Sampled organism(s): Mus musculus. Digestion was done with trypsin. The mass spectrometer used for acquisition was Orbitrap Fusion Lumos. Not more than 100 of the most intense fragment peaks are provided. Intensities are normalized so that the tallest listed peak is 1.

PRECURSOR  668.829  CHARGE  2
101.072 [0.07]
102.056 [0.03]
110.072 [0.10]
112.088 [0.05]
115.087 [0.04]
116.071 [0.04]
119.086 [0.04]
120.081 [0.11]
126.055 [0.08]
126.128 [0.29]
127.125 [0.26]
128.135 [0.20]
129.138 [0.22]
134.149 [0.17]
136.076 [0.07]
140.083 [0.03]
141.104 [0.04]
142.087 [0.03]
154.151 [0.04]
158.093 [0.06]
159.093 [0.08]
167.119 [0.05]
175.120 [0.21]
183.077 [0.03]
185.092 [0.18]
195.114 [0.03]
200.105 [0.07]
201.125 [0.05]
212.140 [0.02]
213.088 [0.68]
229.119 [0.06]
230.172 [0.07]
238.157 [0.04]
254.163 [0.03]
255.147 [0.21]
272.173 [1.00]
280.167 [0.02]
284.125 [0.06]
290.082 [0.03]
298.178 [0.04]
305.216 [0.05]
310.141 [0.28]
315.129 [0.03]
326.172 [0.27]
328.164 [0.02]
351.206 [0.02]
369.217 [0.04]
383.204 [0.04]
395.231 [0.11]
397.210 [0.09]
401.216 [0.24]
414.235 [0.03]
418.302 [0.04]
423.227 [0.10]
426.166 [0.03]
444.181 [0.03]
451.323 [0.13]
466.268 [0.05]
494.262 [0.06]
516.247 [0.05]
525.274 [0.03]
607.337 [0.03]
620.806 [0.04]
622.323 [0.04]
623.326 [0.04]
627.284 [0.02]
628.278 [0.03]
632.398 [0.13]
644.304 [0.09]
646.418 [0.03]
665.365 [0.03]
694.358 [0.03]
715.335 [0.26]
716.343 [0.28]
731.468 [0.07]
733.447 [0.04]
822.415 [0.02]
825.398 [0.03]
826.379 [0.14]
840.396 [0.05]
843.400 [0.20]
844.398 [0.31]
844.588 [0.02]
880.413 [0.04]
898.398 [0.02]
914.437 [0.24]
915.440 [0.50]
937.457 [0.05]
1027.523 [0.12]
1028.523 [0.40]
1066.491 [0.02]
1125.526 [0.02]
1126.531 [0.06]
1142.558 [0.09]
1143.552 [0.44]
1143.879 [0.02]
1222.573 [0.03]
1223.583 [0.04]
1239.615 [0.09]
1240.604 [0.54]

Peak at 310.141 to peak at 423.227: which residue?
The separation is 113.086, consistent with leucine or isoleucine (L/I) at residue mass 113.084.

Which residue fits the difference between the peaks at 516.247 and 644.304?
They sit 128.057 apart, and that matches glutamine (Q) (residue mass 128.059).

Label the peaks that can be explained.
[(175.120, "y1"), (272.173, "y2"), (401.216, "y3"), (516.247, "y4"), (644.304, "y5"), (715.335, "y6"), (843.400, "y7"), (914.437, "y8"), (1027.523, "y9"), (1142.558, "y10"), (1239.615, "y11"), (195.114, "b2"), (310.141, "b3"), (423.227, "b4"), (494.262, "b5"), (622.323, "b6"), (158.093, "y1-NH3"), (254.163, "y2-H2O"), (255.147, "y2-NH3"), (383.204, "y3-H2O"), (826.379, "y7-NH3"), (1125.526, "y10-NH3"), (1222.573, "y11-NH3"), (167.119, "a2"), (395.231, "a4"), (466.268, "a5"), (315.129, "int AQD"), (326.172, "int PDL"), (328.164, "int QAQ"), (397.210, "int PDLA"), (101.072, "imm(Q)"), (102.056, "imm(E)"), (112.088, "imm(R-NH3)")]

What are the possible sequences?
PPDLAQAQDEPR
Assignment confidence: confident
Next best: none

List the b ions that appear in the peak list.
b2, b3, b4, b5 and b6.